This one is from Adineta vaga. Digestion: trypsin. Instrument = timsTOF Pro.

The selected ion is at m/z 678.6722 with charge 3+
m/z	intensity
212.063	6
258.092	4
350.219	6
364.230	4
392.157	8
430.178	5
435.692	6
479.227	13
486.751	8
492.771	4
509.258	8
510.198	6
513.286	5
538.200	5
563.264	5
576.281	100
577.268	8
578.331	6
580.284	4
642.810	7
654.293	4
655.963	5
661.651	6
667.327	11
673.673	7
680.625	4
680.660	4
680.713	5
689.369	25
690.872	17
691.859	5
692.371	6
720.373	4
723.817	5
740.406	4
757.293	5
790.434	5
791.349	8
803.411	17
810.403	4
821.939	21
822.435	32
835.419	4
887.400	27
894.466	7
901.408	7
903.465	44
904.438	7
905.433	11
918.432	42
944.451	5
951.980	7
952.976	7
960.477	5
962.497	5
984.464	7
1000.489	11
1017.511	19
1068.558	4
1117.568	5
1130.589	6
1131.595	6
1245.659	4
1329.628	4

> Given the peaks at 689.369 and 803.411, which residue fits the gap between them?
Peak-to-peak difference 114.042; matches asparagine (N), residue mass 114.043.

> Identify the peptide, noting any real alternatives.
* NNYYVHLLVDNLPC[+57.0215]ATK (99%)

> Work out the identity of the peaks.
212.063 b2-NH3, 258.092 internal PC[+57.0215], 350.219 internal VHL, 392.157 b3, 430.178 internal PC[+57.0215]AT, 479.227 y4, 509.258 b8²⁺, 513.286 internal YVHL, 538.200 b4-NH3, 563.264 internal YYVH, 576.281 y5, 654.293 b5, 689.369 y6, 690.872 y12²⁺, 740.406 y13²⁺, 791.349 b6, 803.411 y7, 821.939 y14²⁺, 822.435 y14²⁺ isotope, 887.400 b7-NH3, 894.466 y15-H2O²⁺, 901.408 y8-NH3, 903.465 y15²⁺, 904.438 b7, 918.432 y8, 944.451 b16²⁺, 951.980 y16-NH3²⁺, 960.477 y16²⁺, 1000.489 b8-NH3, 1017.511 b8, 1130.589 y10, 1131.595 y10 isotope

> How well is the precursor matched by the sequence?
-4.6 ppm, based on a calculated m/z of 678.6753.